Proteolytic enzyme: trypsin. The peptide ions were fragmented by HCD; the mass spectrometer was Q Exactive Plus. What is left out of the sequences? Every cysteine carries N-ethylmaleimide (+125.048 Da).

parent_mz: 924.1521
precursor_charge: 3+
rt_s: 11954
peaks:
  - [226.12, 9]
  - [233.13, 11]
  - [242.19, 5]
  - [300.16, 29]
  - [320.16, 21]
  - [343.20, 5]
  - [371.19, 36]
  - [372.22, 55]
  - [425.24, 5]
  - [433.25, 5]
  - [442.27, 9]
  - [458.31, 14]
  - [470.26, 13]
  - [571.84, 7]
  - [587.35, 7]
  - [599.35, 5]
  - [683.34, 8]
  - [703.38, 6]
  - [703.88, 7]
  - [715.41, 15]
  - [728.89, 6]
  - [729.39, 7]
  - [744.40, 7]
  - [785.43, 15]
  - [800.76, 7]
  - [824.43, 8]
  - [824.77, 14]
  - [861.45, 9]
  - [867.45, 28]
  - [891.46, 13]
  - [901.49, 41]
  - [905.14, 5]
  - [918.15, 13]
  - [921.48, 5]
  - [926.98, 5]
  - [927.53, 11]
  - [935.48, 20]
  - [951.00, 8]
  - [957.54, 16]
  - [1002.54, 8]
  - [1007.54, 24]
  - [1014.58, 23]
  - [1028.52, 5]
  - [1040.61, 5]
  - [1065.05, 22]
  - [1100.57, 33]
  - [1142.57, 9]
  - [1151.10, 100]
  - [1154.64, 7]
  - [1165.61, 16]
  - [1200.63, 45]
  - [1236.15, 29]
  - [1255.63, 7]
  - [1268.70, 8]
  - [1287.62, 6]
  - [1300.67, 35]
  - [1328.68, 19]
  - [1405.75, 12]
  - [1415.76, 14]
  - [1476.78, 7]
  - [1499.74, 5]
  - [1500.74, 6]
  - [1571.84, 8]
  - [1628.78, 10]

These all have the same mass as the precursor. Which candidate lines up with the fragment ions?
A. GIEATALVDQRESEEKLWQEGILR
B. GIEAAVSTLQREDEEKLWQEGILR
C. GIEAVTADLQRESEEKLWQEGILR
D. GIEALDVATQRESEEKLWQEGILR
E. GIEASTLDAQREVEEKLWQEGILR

Best fit: C

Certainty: confident
Assigned peaks: 242.19 int(KL); 300.16 b3; 343.20 a4; 371.19 b4; 442.27 a5; 458.31 y4; 470.26 b5; 571.84 y9^2; 587.35 y5; 715.41 y6; 744.40 y12^2; 824.43 y21^3; 824.77 y21^3+i; 867.45 y22^3; 901.49 y7; 918.15 prec-H2O^3; 935.48 b17^2; 951.00 y15^2; 1007.54 y16^2; 1014.58 y8; 1028.52 b18^2; 1065.05 y17^2; 1100.57 y18^2; 1151.10 y19^2; 1200.63 y20^2; 1236.15 y21^2; 1300.67 y22^2; 1499.74 b14; 1500.74 b14+i; 1628.78 b15
Likely also present: TAFIFNNLSQLNIPQK (2+, m/z 924.51): 320.16 b3; 372.22 y3; 433.25 b4; 599.35 y5; 921.48 b8; 927.53 y8; 1040.61 y9; 1268.70 y11; 1415.76 y12; 1476.78 b13